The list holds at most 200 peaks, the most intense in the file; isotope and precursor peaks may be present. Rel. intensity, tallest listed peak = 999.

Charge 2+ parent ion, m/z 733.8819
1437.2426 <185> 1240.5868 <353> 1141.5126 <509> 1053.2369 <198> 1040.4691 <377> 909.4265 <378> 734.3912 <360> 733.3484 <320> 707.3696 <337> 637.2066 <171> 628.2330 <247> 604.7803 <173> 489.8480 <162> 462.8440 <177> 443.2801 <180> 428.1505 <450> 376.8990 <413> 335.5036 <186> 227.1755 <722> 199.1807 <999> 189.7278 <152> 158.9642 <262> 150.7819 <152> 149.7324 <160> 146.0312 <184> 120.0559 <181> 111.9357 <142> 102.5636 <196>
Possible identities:
1. LIVTMSDFENAVK, 90%
Share of listed intensity explained: 44% | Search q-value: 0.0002 | Protein: AAA family ATPase, CDC48 subfamily protein (cdc48-6, A0A060HU21) | Protein positions: 418-430 | Organism: Nitrososphaera viennensis | Residues the ladder does not order: S6-D7, F8-K13
What each peak is: y6 = 707.3696; y8 = 909.4265; y9 = 1040.4691; y10 = 1141.5126; y11 = 1240.5868; b2 = 227.1755; a2 = 199.1807

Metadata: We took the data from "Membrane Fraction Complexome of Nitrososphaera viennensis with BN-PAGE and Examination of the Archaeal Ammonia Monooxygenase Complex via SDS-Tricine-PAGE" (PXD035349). Source organism: Nitrososphaera viennensis EN76. Sample details: strain: EN76; material: membrane fraction; medium: freshwater medium with ammonium chloride and pyruvate; setting: continuous bioreactor culture; extract: n-dodecyl-beta-D-maltoside solubilised membrane proteins, gel bands. Digestion protease: trypsin. The spectra were recorded on Q Exactive HF. Fragment peaks have been charge-reduced to 1+ wherever their charge could be determined.